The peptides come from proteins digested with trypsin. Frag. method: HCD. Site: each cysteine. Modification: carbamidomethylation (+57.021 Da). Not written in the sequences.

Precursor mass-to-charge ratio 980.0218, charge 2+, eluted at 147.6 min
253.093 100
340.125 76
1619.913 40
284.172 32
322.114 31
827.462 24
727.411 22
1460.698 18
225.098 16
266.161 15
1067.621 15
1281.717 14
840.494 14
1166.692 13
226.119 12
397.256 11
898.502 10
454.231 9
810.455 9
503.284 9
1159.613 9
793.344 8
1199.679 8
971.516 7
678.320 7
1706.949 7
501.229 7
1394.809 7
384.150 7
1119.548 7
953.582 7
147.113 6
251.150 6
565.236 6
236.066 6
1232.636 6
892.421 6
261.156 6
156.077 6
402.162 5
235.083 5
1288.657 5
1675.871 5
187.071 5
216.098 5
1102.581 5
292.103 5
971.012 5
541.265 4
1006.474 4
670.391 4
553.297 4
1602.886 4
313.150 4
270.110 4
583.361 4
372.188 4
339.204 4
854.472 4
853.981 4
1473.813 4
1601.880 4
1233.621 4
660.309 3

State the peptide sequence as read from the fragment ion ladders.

Precursor neutral mass is 1958.029 Da (m/z 980.0218, charge state 2+).

The y ions, taken from the C-terminus, build up from water plus a proton (19.018):
y1 147.113: +128.095 = K
y2 284.172: +137.059 = H
y3 397.256: +113.084 = L/I
y5 583.361: +186.105 = a gap (could be S + V, in either order)
y6 670.391: +87.030 = S
y7 727.411: +57.020 = G
y8 840.494: +113.083 = L/I
y9 953.582: +113.088 = L/I
y10 1067.621: +114.039 = N
y11 1166.692: +99.071 = V
y12 1281.717: +115.025 = D
y13 1394.809: +113.092 = L/I
y15 1619.913: +225.104 = a gap (could be P + Q, in either order)
y16 1706.949: +87.036 = S
Difference between MH+ and the last y ion: 252.09 = a gap (could be D + H, in either order)

With a proton (1.007) as the starting point, the b ladder from the N-terminus reads:
b2 253.093: +252.086 = a gap (could be D + H, in either order)
b3 340.125: +87.032 = S
b5 565.236: +225.111 = a gap (could be P + Q, in either order)
b6 678.320: +113.084 = L/I
b7 793.344: +115.024 = D
b8 892.421: +99.077 = V
b9 1006.474: +114.053 = N
b10 1119.548: +113.074 = L/I
b11 1232.636: +113.088 = L/I
b? 1675.871: +443.235 = a stretch that the mass alone does not identify
Last b -> MH+ - H2O (whole peptide): 265.15 = a gap (could be H + K, in either order)

So far the sequence reads [252.086]S[225.111]LDVNLLGS[186.105]LHK, with masses in place of the unread parts. I and L are not distinguished.

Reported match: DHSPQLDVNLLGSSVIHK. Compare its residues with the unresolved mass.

252.086: DH, 252.086 by calculation
225.111: PQ, 225.111 by calculation
186.105: SV, 186.100 by calculation
Peptide mass: 1958.022 Da (calculated).

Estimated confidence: confident
Interpreted peaks: y1 147.11; y2 284.17; y3 397.26; y5 583.36; y6 670.39; y7 727.41; y8 840.49; y9 953.58; y10 1067.62; y11 1166.69; y12 1281.72; y13 1394.81; y15 1619.91; y15²⁺ 810.46; y16 1706.95; y16²⁺ 853.98; b2 253.09; b3 340.13; b5 565.24; b6 678.32; b7 793.34; b8 892.42; b9 1006.47; b10 1119.55; b11 1232.64; b16 1675.87; y2-H2O 266.16; y15-NH3 1602.89; b2-H2O 235.08; b3-H2O 322.11; b6-H2O 660.31; a2 225.10; prec-H2O²⁺ 971.01; prec-NH3²⁺ 971.52; int. PQ 226.12; int. IH 251.15; int. SPQ 313.15; int. PQL 339.20; int. PQLD 454.23; int. PQLDV 553.30